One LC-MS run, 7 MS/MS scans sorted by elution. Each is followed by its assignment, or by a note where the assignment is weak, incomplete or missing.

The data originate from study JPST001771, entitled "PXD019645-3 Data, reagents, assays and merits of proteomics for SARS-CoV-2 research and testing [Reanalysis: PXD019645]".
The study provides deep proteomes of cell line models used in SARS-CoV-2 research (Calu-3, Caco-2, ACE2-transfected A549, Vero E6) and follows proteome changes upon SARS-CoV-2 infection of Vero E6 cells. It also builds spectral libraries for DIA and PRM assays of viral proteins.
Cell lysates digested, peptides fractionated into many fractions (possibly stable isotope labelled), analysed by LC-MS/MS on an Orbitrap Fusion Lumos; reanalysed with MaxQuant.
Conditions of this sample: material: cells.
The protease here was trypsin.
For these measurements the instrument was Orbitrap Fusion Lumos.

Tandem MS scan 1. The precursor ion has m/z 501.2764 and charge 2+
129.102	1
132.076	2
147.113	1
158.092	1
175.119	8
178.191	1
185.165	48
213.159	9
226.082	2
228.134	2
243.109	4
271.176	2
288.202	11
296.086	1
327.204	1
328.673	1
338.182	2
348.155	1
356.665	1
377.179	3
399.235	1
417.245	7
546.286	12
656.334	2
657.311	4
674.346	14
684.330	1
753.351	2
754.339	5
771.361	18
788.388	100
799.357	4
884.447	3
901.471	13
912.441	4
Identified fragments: no assignments
Match: none found

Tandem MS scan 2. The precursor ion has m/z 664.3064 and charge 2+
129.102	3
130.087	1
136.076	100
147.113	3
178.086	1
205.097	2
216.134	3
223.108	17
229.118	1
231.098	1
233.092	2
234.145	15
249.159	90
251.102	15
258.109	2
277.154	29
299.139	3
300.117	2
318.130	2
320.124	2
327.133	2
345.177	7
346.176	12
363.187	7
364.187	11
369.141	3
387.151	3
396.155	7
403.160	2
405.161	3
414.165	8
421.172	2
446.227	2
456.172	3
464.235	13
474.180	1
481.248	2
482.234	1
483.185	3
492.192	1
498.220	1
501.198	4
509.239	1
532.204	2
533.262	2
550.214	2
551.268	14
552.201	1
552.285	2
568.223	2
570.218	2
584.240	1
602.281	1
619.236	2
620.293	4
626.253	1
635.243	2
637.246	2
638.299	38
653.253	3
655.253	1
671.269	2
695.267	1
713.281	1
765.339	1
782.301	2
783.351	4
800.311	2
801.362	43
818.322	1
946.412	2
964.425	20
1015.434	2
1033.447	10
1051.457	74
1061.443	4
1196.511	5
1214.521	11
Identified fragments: no assignments
Match: no confident match

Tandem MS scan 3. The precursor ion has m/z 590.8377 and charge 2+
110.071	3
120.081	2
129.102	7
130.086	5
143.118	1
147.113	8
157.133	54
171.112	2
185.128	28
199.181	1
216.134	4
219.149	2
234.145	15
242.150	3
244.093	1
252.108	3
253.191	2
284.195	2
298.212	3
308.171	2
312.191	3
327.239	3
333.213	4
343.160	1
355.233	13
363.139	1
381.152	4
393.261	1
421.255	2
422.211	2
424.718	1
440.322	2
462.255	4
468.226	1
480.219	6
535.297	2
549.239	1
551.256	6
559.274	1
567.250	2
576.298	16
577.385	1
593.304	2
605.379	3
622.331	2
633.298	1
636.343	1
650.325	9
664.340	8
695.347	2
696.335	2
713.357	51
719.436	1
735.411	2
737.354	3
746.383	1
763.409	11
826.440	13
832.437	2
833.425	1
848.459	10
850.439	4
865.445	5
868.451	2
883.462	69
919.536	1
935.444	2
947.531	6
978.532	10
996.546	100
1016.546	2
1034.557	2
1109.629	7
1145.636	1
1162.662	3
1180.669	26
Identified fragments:
y1 147.113
y2 234.145
y8 883.462
y9 996.546
b2 185.128
b3 298.212
b9 947.531
b10 1034.557
y1-H2O 129.102
y1-NH3 130.086
y2-H2O 216.134
y8-H2O 865.445
y9-H2O 978.532
b10-H2O 1016.546
a2 157.133
a9 919.536
p 1180.669
int. LG-CO 143.118
int. LG 171.112
immonium H 110.071
Match: LALHLNLGDSK, doubtful, 25% / something else, leaning, 75%

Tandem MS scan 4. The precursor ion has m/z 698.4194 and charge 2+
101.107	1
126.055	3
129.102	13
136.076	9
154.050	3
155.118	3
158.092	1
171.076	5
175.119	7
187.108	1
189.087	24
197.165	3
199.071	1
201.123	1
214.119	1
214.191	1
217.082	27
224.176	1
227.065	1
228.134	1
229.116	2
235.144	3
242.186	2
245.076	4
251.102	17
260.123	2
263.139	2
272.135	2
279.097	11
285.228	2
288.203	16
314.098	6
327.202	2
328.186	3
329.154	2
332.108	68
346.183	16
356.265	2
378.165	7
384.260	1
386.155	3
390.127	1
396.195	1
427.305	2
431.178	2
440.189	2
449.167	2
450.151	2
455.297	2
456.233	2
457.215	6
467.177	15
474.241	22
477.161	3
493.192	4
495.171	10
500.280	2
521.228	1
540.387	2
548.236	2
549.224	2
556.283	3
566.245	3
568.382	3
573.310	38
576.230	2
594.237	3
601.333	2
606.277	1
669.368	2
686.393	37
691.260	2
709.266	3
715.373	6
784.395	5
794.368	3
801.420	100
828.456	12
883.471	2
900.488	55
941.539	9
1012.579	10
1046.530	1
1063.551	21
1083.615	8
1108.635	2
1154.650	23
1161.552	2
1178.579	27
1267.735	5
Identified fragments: no assignments
Match: no reliable match

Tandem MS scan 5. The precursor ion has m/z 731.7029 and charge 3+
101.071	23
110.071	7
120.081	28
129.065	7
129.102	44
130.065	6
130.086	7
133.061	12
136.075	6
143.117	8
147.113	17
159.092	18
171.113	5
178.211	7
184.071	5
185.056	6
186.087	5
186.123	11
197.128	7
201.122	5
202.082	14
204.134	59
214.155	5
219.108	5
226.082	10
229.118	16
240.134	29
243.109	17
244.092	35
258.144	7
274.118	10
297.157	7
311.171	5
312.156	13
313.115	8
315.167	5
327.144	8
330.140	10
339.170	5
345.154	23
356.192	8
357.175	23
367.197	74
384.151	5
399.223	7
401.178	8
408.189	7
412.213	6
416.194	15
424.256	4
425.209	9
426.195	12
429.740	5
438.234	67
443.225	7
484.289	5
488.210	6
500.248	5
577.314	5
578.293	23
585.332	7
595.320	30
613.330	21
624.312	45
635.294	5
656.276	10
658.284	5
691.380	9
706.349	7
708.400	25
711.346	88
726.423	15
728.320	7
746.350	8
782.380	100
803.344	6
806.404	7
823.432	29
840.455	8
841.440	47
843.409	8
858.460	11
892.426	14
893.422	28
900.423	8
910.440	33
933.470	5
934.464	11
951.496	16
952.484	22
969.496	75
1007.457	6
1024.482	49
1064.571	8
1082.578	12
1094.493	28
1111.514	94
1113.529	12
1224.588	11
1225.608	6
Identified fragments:
y1 147.113
y2 204.134
y3 367.197
y4 438.234
y5 624.312
y6 711.346
y7 782.380
y8 910.440
y9 1024.482
y10 1111.514
y11 1224.588
b2 258.144
b3 315.167
b4 443.225
b5 500.248
b6 613.330
b8 841.440
b9 969.496
b10 1082.578
y1-H2O 129.102
y1-NH3 130.086
y2-H2O 186.123
y8-H2O 892.426
y8-NH3 893.422
y9-NH3 1007.457
y10-NH3 1094.493
b2-H2O 240.134
b3-H2O 297.157
b4-H2O 425.209
b4-NH3 426.195
b6-H2O 595.320
b7-H2O 708.400
b8-H2O 823.432
b8-H2O 2+ 412.213
b9-H2O 951.496
b10-H2O 1064.571
a6 585.332
int. GL-CO 143.117
int. GL 171.113
int. SN-H2O 184.071
int. GQ 186.087
int. IS 201.122
int. SN 202.082
int. LD 229.118
int. NQ 243.109
int. DQ 244.092
int. SW 274.118
int. ASW-H2O 327.144
int. SNQ 330.140
int. ASW 345.154
int. GQGL 356.192
int. LDQ 357.175
int. GLLD 399.223
int. SNQA 401.178
int. ASWA 416.194
immonium Q 101.071
immonium Y 136.075
immonium W 159.092
Match: EKGQGLLDQISNQASWAYGK, confident, 99%

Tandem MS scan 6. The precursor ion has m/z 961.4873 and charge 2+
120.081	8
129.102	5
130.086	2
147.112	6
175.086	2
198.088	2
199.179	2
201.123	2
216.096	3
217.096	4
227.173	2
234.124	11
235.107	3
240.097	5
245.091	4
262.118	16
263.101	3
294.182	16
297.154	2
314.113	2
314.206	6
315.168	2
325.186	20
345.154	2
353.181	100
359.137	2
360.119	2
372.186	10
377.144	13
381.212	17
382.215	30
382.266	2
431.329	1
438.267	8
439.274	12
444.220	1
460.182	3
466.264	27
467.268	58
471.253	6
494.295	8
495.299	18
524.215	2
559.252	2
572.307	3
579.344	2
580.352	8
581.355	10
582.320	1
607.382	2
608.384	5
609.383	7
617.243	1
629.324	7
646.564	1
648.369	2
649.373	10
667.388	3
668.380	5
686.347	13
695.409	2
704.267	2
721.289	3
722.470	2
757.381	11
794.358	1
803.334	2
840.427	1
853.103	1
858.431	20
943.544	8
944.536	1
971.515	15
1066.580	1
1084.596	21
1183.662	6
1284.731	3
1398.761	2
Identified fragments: no assignments
Match: no reliable match

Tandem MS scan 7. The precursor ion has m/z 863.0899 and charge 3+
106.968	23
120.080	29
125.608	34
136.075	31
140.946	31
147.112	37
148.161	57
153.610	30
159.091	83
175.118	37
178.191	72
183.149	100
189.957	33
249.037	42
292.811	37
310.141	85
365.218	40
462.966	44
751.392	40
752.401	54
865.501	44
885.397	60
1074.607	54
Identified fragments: no assignments
Match: none found